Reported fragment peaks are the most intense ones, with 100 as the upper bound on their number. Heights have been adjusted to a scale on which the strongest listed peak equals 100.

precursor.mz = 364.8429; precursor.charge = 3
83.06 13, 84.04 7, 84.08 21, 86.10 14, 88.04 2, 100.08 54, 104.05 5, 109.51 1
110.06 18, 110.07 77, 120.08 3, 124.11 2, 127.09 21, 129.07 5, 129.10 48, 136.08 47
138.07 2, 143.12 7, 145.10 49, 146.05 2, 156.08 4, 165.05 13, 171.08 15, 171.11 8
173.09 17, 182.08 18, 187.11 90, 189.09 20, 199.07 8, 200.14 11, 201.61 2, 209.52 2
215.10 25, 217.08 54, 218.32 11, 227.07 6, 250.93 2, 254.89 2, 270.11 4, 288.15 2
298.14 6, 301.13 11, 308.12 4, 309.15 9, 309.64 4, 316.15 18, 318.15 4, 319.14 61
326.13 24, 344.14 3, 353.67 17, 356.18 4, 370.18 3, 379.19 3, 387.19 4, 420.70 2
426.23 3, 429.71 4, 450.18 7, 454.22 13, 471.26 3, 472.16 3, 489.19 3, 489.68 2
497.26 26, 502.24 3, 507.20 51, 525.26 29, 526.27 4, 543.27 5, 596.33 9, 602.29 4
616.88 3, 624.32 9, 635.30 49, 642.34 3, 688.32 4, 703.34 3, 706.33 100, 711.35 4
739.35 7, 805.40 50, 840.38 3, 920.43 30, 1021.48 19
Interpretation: ATDVAKGMHY
Match probability: 0.99
Calculated mass: 1091.5070 Da; Explained intensity: 70%; Backbone bonds with an ion: 9 of 9; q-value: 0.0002; Protein: Mitogen-activated protein kinase kinase kinase 20 (MAP3K20, Q9NYL2); Residues whose order the peaks leave open: none
Ion assignments: y_1 (182.08), y_2 (319.14), y_3 (450.18), y_4 (507.20), y_5 (635.30), y_5++ (318.15), y_6 (706.33), y_6++ (353.67), y_7 (805.40), y_8 (920.43), y_9 (1021.48), b_2 (173.09), b_4 (387.19), y_2-H2O (301.13), y_4-H2O (489.19), y_5-NH3++ (309.64), y_9-H2O++ (502.24), b_3-H2O (270.11), b_8-NH3++ (379.19), a_2 (145.10), VA-CO internal (143.12), VA internal (171.11), DV-CO internal (187.11), TD-CO internal (189.09), TD-H2O internal (199.07), AK internal (200.14), DV internal (215.10), TD internal (217.08), TDV-H2O internal (298.14), TDV internal (316.15), GMH internal (326.13), KGMH internal (454.22), immonium K-NH3 (84.08), immonium D (88.04), immonium M (104.05), immonium H (110.07), immonium Y (136.08)

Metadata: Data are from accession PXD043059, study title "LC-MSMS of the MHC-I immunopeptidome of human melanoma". The sample was sourced from Homo sapiens. Conditions of this sample: extract: MHC class I immunoprecipitated peptides. Measurement was carried out with no protease digestion. The experiment used orbitrap as its mass spectrometer.